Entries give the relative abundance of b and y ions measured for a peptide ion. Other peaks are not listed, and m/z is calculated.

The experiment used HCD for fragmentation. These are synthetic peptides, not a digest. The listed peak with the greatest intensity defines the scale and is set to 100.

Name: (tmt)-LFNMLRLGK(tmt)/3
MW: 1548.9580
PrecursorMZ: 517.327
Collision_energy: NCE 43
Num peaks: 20
273.694 1 y3²⁺
343.254 32 b1
351.745 4 y4²⁺
376.276 16 y1
408.287 4 y5²⁺
433.297 78 y2
473.807 4 y6²⁺
490.323 26 b2
502.799 14 b6²⁺
530.829 5 y7²⁺
546.381 57 y3
559.341 2 b7²⁺
587.852 2 b8²⁺
604.366 100 b3
702.482 2 y4
735.406 32 b4
815.566 1 y5
848.490 7 b5
1060.650 1 y7
1207.718 1 y8

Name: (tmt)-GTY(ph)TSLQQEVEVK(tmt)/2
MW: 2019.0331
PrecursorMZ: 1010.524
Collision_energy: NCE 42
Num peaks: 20
287.192 30 b1
376.276 100 y1
388.239 36 b2
475.344 53 y2
604.387 34 y3
631.269 16 b3
703.455 20 y4
732.317 16 b4
819.349 20 b5
832.498 10 y5
932.433 13 b6
960.556 9 y6
1060.491 18 b7
1088.615 5 y7
1188.550 7 b8
1201.699 3 y8
1288.731 2 y9
1317.593 8 b9
1416.661 3 b10
1545.703 2 b11

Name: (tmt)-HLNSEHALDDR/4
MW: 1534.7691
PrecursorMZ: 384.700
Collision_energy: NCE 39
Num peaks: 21
175.119 70 y1
184.118 16 b1²⁺
203.090 2 y3²⁺
240.660 4 b2²⁺
290.146 100 y2
297.682 30 b3²⁺
316.501 2 b6³⁺
341.198 19 b4²⁺
363.680 11 y6²⁺
367.229 97 b1
405.173 31 y3
405.719 6 b5²⁺
474.248 4 b6²⁺
480.313 19 b2
518.257 28 y4
589.294 37 y5
594.356 10 b3
681.388 11 b4
726.353 9 y6
810.431 16 b5
855.396 2 y7

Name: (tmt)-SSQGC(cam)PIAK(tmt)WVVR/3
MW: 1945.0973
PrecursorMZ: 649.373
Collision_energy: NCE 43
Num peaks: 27
175.119 100 y1
274.187 14 y2
317.202 31 b1
373.256 11 y3
404.234 31 b2
458.800 4 y5²⁺
494.319 4 y6²⁺
532.293 37 b3
559.335 19 y4
589.314 52 b4
599.387 19 y8²⁺
679.402 3 y9²⁺
694.392 29 b9²⁺
707.913 6 y10²⁺
749.345 53 b5
787.432 5 b10²⁺
815.458 7 y12²⁺
836.966 3 b11²⁺
846.398 3 b6
886.500 5 b12²⁺
916.593 6 y5
959.482 8 b7
987.630 11 y6
1030.519 6 b8
1100.714 5 y7
1197.767 17 y8
1414.819 5 y10

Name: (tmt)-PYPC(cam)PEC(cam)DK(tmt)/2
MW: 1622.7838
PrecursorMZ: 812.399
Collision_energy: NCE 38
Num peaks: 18
327.223 7 b1
376.276 100 y1
439.218 4 y5²⁺
490.286 94 b2
491.303 23 y2
519.233 1 y6²⁺
567.760 3 y7²⁺
587.339 2 b3
651.333 24 y3
747.370 20 b4
780.376 4 y4
877.429 69 y5
973.465 5 b6
1037.459 12 y6
1133.496 6 b7
1134.512 68 y7
1248.523 13 b8
1297.575 8 y8

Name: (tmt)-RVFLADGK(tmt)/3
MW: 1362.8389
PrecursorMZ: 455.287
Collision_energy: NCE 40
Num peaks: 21
193.639 27 b1²⁺
243.174 8 b2²⁺
316.708 20 b3²⁺
373.250 12 b4²⁺
376.276 26 y1
386.271 14 b1
408.768 8 b5²⁺
433.297 100 y2
466.282 49 b6²⁺
485.340 4 b2
494.793 4 b7²⁺
548.324 51 y3
619.361 42 y4
632.408 12 b3
732.445 8 y5
745.492 9 b4
816.529 5 b5
879.514 4 y6
931.556 14 b6
978.582 2 y7
988.578 4 b7

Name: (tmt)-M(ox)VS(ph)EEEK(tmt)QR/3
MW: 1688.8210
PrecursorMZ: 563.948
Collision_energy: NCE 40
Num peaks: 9
175.119 100 y1
303.178 9 y2
330.721 54 y3²⁺
377.206 10 b1
395.243 67 y4²⁺
459.764 88 y5²⁺
476.274 7 b2
524.285 39 y6²⁺
660.435 4 y3